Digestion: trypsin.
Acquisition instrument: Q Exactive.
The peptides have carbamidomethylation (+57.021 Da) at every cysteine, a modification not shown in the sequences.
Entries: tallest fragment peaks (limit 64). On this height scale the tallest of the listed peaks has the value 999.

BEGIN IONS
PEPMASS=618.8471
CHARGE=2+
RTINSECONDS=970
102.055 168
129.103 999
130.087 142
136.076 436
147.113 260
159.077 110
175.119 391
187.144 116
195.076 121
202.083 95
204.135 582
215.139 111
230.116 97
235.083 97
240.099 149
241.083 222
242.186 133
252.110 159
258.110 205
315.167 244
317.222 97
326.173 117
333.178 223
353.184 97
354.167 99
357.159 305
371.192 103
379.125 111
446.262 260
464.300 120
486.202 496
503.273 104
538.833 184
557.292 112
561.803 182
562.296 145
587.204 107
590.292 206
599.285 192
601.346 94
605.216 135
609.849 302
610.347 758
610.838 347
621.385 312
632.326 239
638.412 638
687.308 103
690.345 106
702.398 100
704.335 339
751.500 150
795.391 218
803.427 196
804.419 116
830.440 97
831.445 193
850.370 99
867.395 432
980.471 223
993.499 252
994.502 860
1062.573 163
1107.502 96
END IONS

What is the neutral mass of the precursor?
1235.680 Da [(m/z − 1.00728) × 2].

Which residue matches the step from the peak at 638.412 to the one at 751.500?
Subtraction gives 113.088, which matches the residue mass of leucine or isoleucine (L/I) (113.084).

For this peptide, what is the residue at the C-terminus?
R = arginine.

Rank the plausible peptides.
CPVEIPPIRR
P(correct): 95%
Lower-ranked matches: nothing close

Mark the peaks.
102.06: imm E
175.12: y1
326.17: internal PVE
357.16: b3
464.30: internal PPIR
486.20: b4
538.83: y9^2+
599.29: b5
609.85: prec-18^2+
621.39: y5-17
638.41: y5
751.50: y6
1062.57: b9